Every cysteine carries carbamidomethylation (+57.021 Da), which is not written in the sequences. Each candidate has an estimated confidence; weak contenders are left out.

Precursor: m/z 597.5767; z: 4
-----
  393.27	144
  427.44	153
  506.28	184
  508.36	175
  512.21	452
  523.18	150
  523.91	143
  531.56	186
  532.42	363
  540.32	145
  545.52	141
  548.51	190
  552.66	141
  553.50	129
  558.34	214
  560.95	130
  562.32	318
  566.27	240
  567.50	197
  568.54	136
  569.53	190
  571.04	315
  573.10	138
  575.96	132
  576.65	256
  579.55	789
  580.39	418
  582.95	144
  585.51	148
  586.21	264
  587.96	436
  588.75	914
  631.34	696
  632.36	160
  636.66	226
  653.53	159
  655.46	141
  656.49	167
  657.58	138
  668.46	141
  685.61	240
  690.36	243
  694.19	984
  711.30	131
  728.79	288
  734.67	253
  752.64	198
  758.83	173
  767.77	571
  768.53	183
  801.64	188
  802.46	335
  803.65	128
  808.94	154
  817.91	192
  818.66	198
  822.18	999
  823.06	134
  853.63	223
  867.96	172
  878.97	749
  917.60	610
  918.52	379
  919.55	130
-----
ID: GKPQIEVTFDIDKN[Deamidated]GIVNVTAK
Confidence in the match: 0.90
Mods: deamidation on N14 | Calculated monoisotopic mass: 2386.2744 Da | Precursor error: +1.4 ppm | Matched intensity: 22% | Bonds covered: 6 of 21 | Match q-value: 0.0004 | Taxon: Staphylococcus aureus | Neutral mass: 2386.278 Da | Order not fixed by the main ion series: G1-E6, F9-N14, G15-I16, N18-K22
Identified fragments:
- b4-H2O, 393.27
- b8^2+, 427.44
- y5, 532.42
- y6, 631.34
- y6 isotope, 632.36
- b6, 653.53
- b7, 752.64
- y14^2+, 767.77
- y8, 801.64
- y15^2+, 818.66
- b8, 853.63
- y16^2+, 867.96
- b16^2+, 878.97

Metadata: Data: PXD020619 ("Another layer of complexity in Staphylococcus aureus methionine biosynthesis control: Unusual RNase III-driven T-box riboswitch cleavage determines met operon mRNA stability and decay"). Sample organism: Staphylococcus aureus subsp. aureus str. Newman. The sample: strain: Newman; material: cells; medium: chemically defined medium without methionine; treatment: methionine addition after methionine deprivation; dose: 10 mM methionine; time: 60 min after methionine addition; method: Orbitrap Elite, label-free. Enzyme: trypsin. The spectra were recorded with CID fragmentation. Fragment tolerance: 0.5 m/z.